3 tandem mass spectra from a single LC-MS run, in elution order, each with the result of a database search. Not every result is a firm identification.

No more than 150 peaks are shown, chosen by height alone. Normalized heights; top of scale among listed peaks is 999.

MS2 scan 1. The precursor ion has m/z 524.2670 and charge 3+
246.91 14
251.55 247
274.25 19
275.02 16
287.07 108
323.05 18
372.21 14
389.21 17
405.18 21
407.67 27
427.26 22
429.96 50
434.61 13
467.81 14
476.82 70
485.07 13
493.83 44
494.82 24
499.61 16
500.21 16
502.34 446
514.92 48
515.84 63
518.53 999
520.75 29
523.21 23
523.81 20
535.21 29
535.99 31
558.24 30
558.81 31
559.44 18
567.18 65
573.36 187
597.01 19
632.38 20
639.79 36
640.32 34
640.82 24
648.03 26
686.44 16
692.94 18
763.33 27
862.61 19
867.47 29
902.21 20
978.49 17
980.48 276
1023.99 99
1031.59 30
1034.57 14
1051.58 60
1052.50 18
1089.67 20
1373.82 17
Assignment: EYYEKN[+0.9840]GIAPMVR 90%
PTMs: deamidation on N6; Theoretical neutral mass: 1569.7497 Da; Order not shown by the fragments: E1-Y2, N6-G7, M11-R13
Ions assigned: 251.55 -> y_4^2, 287.07 -> y_5^2, 405.18 -> y_3, 429.96 -> y_8^2, 493.83 -> y_9^2, 502.34 -> y_4, 518.53 -> precursor-18^3, 535.21 -> b_9^2, 558.24 -> y_10^2, 567.18 -> b_4-18, 573.36 -> y_5, 639.79 -> y_11^2, 686.44 -> y_6, 867.47 -> b_7-18, 980.48 -> b_8-18, 1051.58 -> b_9-18

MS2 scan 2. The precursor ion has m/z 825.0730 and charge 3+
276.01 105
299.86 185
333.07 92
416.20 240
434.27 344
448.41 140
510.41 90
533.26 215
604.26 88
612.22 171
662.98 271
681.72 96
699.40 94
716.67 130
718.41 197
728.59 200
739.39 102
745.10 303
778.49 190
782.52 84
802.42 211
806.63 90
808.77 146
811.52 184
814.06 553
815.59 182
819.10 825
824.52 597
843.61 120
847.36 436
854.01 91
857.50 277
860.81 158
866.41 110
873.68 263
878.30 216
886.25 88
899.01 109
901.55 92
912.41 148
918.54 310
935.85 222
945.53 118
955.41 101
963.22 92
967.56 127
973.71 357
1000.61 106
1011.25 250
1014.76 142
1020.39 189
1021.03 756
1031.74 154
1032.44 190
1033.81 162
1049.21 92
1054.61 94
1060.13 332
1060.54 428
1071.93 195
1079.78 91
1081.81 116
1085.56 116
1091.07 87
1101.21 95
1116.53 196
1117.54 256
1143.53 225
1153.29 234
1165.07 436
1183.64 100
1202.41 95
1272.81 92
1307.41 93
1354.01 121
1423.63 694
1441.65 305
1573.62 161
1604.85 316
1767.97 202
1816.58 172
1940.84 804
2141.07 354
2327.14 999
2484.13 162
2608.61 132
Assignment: VAEVEEAEN[+0.9840]GNVTVIAENAVTGEK 75% / VAEVEEAENGN[+0.9840]VTVIAENAVTGEK 15%
Ions assigned under the best match: 333.07 -> y_3, 416.20 -> y_4-18, 434.27 -> y_4, 533.26 -> y_5, 604.26 -> y_6, 718.41 -> y_7, 778.49 -> b_15^2, 808.77 -> y_16^2, 814.06 -> b_16^2, 819.10 -> precursor-18^3, 847.36 -> y_8, 857.50 -> b_8, 873.68 -> y_17^2, 878.30 -> b_17^2, 901.55 -> y_9-17, 918.54 -> y_9, 935.85 -> b_18^2, 955.41 -> b_9-17, 973.71 -> y_19^2, 1020.39 -> b_20^2, 1143.53 -> b_11, 1940.84 -> b_19, 2141.07 -> b_21, 2327.14 -> b_23

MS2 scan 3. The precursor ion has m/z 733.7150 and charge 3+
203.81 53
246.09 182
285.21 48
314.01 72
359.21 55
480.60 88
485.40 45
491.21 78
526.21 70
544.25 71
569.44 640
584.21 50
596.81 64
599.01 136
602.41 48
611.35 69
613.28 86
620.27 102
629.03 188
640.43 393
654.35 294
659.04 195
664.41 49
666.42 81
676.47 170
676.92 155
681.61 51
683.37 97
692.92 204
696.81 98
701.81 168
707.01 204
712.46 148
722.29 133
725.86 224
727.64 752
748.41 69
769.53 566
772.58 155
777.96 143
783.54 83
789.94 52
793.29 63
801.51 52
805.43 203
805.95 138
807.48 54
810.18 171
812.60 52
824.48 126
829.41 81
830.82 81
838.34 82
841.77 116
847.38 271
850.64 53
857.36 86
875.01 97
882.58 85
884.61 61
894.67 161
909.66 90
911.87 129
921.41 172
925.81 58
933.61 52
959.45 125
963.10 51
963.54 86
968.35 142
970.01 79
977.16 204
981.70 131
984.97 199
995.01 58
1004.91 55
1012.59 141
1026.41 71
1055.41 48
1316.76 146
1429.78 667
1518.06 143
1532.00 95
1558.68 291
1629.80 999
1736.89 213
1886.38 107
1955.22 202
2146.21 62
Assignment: EEMAEGTVILNEIEAPLIAR via the M+1 peak 95%
PTMs: none; Theoretical neutral mass: 2197.1300 Da; Order not shown by the fragments: E1-E5, G6-T7, L10-E12, P16-L17
Ions assigned: 246.09 -> y_2, 285.21 -> y_5^2, 359.21 -> y_3, 569.44 -> y_5, 620.27 -> y_11^2, 640.43 -> y_6, 659.04 -> b_12^2, 676.47 -> y_12^2, 725.86 -> y_13^2, 727.64 -> precursor-18^3, 748.41 -> b_7, 769.53 -> y_7, 805.43 -> y_15^2, 829.41 -> b_8-18, 847.38 -> b_8, 882.58 -> y_8, 977.16 -> b_18^2, 1012.59 -> b_19^2, 1316.76 -> b_12, 1429.78 -> b_13, 1558.68 -> b_14, 1629.80 -> b_15

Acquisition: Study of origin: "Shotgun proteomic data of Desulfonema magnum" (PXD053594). The sample was obtained from Desulfonema magnum str. Montpellier. The study asks how the sulfate-reducing Desulfobacteraceae family achieves its broad substrate range, using proteogenomics of six representative species grown on many substrates. This dataset holds shotgun proteomes of Desulfonema magnum cells grown with different single organic substrates (aliphatic acids and aromatic compounds), one run per substrate here. Recorded for this sample: material: cells; medium: butyrate; extract: whole-cell lysate, in-solution tryptic digest (shotgun). Digestion was done with trypsin. The peptides were measured on Bruker Daltonics amaZon series. Fragment tolerance: 0.5 m/z.